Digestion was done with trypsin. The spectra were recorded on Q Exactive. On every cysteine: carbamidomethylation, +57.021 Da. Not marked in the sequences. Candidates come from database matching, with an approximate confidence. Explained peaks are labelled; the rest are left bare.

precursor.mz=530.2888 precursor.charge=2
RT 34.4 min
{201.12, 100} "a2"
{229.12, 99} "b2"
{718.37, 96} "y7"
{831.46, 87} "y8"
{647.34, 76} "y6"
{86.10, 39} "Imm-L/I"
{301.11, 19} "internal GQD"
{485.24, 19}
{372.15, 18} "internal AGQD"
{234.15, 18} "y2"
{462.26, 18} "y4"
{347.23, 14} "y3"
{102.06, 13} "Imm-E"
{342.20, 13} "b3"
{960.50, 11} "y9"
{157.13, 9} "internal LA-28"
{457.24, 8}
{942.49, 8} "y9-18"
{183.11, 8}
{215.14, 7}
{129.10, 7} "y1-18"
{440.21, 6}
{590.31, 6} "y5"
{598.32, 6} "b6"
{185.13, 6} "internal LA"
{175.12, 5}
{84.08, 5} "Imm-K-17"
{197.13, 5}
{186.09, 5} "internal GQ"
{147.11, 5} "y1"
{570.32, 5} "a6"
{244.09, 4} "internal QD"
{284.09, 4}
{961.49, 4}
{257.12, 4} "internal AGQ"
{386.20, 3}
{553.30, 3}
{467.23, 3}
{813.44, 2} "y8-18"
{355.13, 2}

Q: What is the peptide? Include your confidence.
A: VELAGQDISK (almost certain)

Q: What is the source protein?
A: Uncharacterized ABC transporter ATP-binding protein YvrO (yvrO, A0A0B7GVA6, Treponema phagedenis), residues 60 to 69 (other genes whose proteins hold it: 1).